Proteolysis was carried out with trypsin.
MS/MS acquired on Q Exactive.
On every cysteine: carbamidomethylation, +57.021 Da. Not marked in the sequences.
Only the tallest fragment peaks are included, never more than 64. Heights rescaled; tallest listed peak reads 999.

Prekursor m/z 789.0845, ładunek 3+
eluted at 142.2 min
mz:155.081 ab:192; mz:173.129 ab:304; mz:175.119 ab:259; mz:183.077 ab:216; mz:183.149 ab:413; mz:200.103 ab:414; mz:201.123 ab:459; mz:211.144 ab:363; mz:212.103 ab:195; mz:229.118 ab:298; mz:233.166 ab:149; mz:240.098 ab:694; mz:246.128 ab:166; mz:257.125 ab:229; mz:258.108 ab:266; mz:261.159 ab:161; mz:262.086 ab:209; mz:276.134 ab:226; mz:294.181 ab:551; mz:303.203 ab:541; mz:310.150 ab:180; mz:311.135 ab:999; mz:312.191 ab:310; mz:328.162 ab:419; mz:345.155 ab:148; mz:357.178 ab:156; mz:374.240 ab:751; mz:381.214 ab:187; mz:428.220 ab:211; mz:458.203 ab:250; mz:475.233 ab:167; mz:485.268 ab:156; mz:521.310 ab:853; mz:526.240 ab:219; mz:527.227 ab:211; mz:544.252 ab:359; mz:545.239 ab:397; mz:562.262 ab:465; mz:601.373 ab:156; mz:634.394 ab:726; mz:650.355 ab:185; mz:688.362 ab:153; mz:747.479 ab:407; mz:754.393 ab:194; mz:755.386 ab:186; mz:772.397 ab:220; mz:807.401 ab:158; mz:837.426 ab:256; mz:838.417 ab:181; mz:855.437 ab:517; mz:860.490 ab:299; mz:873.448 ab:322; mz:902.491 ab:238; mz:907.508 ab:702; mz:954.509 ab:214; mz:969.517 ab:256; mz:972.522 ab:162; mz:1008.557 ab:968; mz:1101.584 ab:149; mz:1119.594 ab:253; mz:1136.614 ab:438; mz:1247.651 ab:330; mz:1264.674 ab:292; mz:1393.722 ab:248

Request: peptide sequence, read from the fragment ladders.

Precursor record: m/z 789.0845 | charge 3+ | neutral mass 2364.232 Da.

y series read C-terminus first; origin at water plus a proton (19.018):
y ion 303.203: +284.185 = a mass that would fit K + R
y ion 374.240: +71.037 = A
y ion 521.310: +147.070 = F
y ion 634.394: +113.084 = L/I
y ion 747.479: +113.085 = L/I
y ion 907.508: +160.029 = C(+57.02)
y ion 1008.557: +101.049 = T
y ion 1136.614: +128.057 = Q
y ion 1264.674: +128.060 = Q
y ion 1393.722: +129.048 = E
Mass difference, last y ion to MH+: 971.52 = a stretch that the mass alone does not identify

From a start of one proton (1.007), the b ions read from the N-terminal end:
b2 200.103: +199.096 = a mass that would fit A + Q
b3 328.162: +128.059 = Q
b4 475.233: +147.071 = F
b5 562.262: +87.029 = S
b7 772.397: +210.135 = a mass that would fit L/I + P
b8 873.448: +101.051 = T
b9 972.522: +99.074 = V

From these steps alone: <199.096>QFS<210.135>TVEQQTCLLFA<284.185>. I and L are not distinguished.

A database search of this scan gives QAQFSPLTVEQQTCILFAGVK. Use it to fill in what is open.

199.096: QA, 199.096 by calculation
210.135: PL, 210.137 by calculation
284.185: GVK, 284.185 by calculation
The whole peptide comes to 2364.215 Da, against 2364.232 measured.

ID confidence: 99%
Fragment annotation: 311.135 is b3-NH3, 1008.557 is y9, 521.310 is y5, 374.240 is y4, 634.394 is y6, 907.508 is y8, 240.098 is int. EQ-H2O, 294.181 is int. PLT-H2O, 303.203 is y3, 855.437 is b8-H2O, 562.262 is b5, 201.123 is int. TV, 1136.614 is y10, 328.162 is b3, 200.103 is b2, 183.149 is int. PL-CO, 747.479 is y7, 545.239 is b5-NH3, 211.144 is int. PL, 544.252 is b5-H2O, 1247.651 is y11-NH3, 873.448 is b8, 312.191 is int. PLT, 173.129 is int. TV-CO, 229.118 is int. VE, 1264.674 is y11, 258.108 is int. EQ, 1119.594 is y10-NH3, 458.203 is b4-NH3, 1393.722 is y12, 902.491 is y16²⁺, 257.125 is int. QQ, 276.134 is int. QF, 772.397 is b7, 183.077 is b2-NH3, 954.509 is b9-H2O, 262.086 is int. TC, 754.393 is b7-H2O, 310.150 is b3-H2O, 475.233 is b4, 972.522 is b9, 261.159 is y5²⁺, 357.178 is int. VEQ, 688.362 is y12-H2O²⁺